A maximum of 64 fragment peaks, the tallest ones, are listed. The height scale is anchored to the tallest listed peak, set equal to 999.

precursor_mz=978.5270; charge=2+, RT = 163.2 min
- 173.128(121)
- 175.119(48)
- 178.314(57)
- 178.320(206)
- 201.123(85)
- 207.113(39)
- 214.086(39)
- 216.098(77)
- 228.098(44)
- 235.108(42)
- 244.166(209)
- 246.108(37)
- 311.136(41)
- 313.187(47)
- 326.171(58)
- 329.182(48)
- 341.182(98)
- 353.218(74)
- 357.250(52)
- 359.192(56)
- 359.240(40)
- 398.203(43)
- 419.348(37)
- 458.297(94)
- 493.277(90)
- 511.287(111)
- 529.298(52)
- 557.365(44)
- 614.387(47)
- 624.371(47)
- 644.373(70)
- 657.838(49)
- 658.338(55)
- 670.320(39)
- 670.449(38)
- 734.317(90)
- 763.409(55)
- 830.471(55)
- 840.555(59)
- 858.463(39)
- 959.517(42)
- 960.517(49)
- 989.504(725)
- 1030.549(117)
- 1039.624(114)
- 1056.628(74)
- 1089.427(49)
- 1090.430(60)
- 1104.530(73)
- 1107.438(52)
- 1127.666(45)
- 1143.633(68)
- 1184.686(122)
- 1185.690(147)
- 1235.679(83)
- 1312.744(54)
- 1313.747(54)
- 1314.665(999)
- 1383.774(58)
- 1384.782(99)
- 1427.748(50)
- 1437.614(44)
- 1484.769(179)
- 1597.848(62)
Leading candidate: SASILGLPLDPEGAFEIAR
Match confidence: high, 99%
Formula: C88H142N22O28; Theoretical neutral mass: 1955.0364 Da; Intensity explained: 50%; Bonds covered: 10 of 18; Precursor neutral mass: 1955.039 Da; Residues whose order the peaks leave open: S1-S3, P8-L9, P11-E12, G13-E16, I17-A18
Matched peaks:
internal-SI-CO: 173.128
y1: 175.119
internal-SI: 201.123
b3-H2O: 228.098
b3: 246.108
internal-PLD: 326.171
b4-H2O: 341.182
b4: 359.192
y3: 359.240
b6-H2O: 511.287
b6: 529.298
b7-H2O: 624.371
y12^2: 657.838
y12^2 isotope: 658.338
y7: 763.409
y9: 989.504
y10: 1104.530
y12: 1314.665
y13: 1427.748
y14: 1484.769
y15: 1597.848
Another precursor seems to contribute: FM(+15.99)GPEGVGNDSISQIAQGASEGLLVTLPK, 3+, precursor 977.83. Ions: y2 244.166, y3 357.250, y4 458.297, y5 557.365, y6 670.449, b7 734.317, y8 840.555, y10 1056.628, b11 1107.438, y11 1127.666, y12 1184.686, y13 1312.744, y14 1383.774

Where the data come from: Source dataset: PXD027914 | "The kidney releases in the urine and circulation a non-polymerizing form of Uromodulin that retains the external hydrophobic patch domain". The sample: organism: Homo sapiens; method: Orbitrap Fusion Lumos, trypsin digest, EThcD. The protease here was trypsin. Method used for fragmentation: HCD.